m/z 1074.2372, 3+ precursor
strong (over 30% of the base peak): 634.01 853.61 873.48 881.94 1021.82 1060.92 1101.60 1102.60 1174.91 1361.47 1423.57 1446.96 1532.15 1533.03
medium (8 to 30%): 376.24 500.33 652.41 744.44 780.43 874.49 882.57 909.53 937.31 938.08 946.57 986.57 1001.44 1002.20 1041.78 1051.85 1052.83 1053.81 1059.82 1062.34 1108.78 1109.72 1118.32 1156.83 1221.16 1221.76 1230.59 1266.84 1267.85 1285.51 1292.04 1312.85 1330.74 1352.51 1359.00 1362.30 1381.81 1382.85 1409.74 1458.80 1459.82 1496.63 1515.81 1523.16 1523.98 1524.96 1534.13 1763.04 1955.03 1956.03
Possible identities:
1. [TMT6plex]-VGNPFELDTQQGPQVDK[TMT6plex]EQFEK[TMT6plex]: confident
Formula: C135[13C]12H229N32[15N]3O45 | Calculated mass: 3219.7020 Da | Mass error: -3.8 ppm | Intensity explained: 66% | Protein match: Aldehyde dehydrogenase X, mitochondrial (Aldh1b1, Q66HF8) | Residues: 350-371 | Protein's organism: Rattus norvegicus | Precursor neutral mass: 3219.690 Da | Residues the ladder does not order: G2-N3, T9-Q10, P13-V15
Assignments:
376.24,y1
500.33,b3
634.01,y6++
652.41,y3
744.44,b5
780.43,y4
853.61,y10++
873.48,b6
874.49,b6 M+1
881.94,y11++
909.53,y5
986.57,b7
1060.92,y14++
1101.60,b8
1102.60,b8 M+1
1118.32,y15++
1156.83,b17++
1174.91,y16++
1221.16,b18++
1266.84,y6
1267.85,y6 M+1
1285.51,b19++
1312.85,y18++
1330.74,b10
1359.00,b20++
1361.47,y19++
1381.81,y7
1382.85,y7 M+1
1423.57,b21++
1446.96,y21++
1458.80,b11
1459.82,b11 M+1
1515.81,b12
1763.04,y11
1955.03,b16
1956.03,b16 M+1

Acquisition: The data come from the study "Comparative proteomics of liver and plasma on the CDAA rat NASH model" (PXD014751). The sample originates from Rattus norvegicus. Sample conditions: strain: Han Wistar (RjHan:WI); time: 12 weeks on diet; diet: CDAA and CSAA animals mixed in one TMT plex. Proteolysis was carried out with trypsin. These are CID spectra acquired on Orbitrap Fusion Lumos. Low-resolution MS/MS; allow 0.5 m/z on fragment masses.